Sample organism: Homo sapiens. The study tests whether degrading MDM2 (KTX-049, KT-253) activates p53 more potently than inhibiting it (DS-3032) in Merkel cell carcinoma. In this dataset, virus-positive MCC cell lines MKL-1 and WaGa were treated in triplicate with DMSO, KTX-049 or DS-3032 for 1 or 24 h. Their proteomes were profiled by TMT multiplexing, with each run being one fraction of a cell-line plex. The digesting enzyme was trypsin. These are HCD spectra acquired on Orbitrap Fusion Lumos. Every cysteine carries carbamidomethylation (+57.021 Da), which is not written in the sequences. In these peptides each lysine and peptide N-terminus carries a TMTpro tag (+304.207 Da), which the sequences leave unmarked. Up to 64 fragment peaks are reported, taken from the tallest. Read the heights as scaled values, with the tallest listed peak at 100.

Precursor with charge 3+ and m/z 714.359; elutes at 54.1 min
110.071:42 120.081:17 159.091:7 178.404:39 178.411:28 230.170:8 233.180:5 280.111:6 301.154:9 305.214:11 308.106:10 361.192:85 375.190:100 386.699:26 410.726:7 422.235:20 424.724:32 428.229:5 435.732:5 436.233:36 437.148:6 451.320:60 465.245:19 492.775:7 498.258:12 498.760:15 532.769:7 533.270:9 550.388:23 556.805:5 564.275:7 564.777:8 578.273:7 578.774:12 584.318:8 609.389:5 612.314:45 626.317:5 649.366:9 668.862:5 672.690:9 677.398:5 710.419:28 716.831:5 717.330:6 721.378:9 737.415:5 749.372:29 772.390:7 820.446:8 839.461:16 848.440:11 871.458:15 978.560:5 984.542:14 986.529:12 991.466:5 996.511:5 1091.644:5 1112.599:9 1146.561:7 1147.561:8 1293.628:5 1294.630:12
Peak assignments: 451.32 = y1 +K | 550.39 = y2 +V | 710.42 = y3 +C | 839.46 = y4 +E | 986.53 = y5 +F | 1146.56 = y6 +C | 1293.63 = y7 +F | 465.25 = b1 +C | 612.31 = b2 +F | 749.37 = b3 +H | 375.19 = b3++ | 848.44 = b4 +V | 424.72 = b4++ | 498.26 = b5++ +F | 578.27 = b6++ +C | 564.78 = y6-H2O++ | 584.32 = a2 | 721.38 = a3 | 820.45 = a4 | 280.11 = FC-CO internal | 308.11 = FC internal | 437.15 = CFE internal | 110.07 = immonium H | 120.08 = immonium F | 305.21 = cleaved tag | 498.76 = b5++ isotope | 1147.56 = y6 isotope
Match: CFHVFCFECVK
Est. probability: 99%
Modifications: only the fixed ones; Molecular formula: C85[13C]14H147N19[15N]4O23S3; Monoisotopic mass: 2140.0553 Da; Backbone bonds with an ion: 10 of 10; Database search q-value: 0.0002; From protein: E3 ubiquitin-protein ligase BRE1A (RNF20, Q5VTR2); Position in protein: 937-947